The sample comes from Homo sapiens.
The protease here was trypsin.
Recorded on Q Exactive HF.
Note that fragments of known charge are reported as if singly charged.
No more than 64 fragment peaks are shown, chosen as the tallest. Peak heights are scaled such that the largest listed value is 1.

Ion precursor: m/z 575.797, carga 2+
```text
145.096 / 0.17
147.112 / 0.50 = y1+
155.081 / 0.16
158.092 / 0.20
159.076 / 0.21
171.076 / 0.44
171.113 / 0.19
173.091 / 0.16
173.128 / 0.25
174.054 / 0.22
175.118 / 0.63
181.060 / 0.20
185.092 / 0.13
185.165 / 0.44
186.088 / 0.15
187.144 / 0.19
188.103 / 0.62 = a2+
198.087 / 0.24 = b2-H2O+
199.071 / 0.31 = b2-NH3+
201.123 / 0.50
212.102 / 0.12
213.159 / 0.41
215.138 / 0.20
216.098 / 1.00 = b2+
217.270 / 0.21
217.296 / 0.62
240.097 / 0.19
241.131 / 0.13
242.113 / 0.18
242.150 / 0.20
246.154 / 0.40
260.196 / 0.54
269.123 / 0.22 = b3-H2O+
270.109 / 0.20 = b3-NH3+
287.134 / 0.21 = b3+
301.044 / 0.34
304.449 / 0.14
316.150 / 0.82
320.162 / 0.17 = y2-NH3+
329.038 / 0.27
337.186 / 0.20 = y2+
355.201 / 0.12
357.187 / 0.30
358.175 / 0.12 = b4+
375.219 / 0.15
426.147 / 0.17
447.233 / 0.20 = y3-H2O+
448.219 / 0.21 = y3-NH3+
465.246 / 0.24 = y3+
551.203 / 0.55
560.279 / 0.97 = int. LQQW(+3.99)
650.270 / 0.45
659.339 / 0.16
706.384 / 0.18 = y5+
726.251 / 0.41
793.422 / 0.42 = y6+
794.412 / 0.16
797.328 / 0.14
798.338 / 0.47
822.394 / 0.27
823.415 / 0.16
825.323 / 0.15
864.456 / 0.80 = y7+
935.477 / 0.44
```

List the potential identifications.
1. NTAASLQQW(+3.99)K	high, 90%

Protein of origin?
Survival motor neuron protein (SMN1, Q16637), residues 84 to 93.

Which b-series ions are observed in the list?
b2, b3 and b4.